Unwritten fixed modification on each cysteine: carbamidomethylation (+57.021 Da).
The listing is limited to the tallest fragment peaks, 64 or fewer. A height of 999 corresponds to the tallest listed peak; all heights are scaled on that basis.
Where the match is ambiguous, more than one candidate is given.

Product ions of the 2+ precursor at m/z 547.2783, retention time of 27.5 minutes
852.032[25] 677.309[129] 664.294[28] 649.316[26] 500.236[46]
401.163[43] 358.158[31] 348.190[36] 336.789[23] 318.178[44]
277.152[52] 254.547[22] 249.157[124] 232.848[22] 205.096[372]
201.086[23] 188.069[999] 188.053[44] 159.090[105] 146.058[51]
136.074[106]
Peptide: YIAAEEVIW
Reliability: near certain, 99%
Chemical formula: C53H76N10O15
Calculated monoisotopic mass: 1092.5492 Da
Mass error: -6.5 ppm
Matched intensity: 46%
Source protein: Ceruloplasmin (Cp, Q61147)
Protein's organism: Mus musculus
Observed mass: 1092.542 Da
Order not shown by the fragments: Y1-I2, A4-E6
Marked peaks: [(136.074, "Y immonium"), (159.090, "W immonium"), (201.086, "AE internal"), (205.096, "y1"), (249.157, "a2"), (277.152, "b2"), (318.178, "y2"), (348.190, "b3"), (358.158, "EEV internal"), (401.163, "AAEE internal"), (649.316, "a6"), (677.309, "b6")]

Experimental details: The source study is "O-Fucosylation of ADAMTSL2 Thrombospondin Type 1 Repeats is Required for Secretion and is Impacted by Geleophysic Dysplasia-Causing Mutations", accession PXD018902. The specimen is from Mus musculus. Conditions of this sample: strain: HEK293T (expression host); material: purified recombinant ADAMTSL2-Myc-6xHis protein. The peptides come from proteins digested with chymotrypsin. MS instrument: Q Exactive | fragmentation: HCD.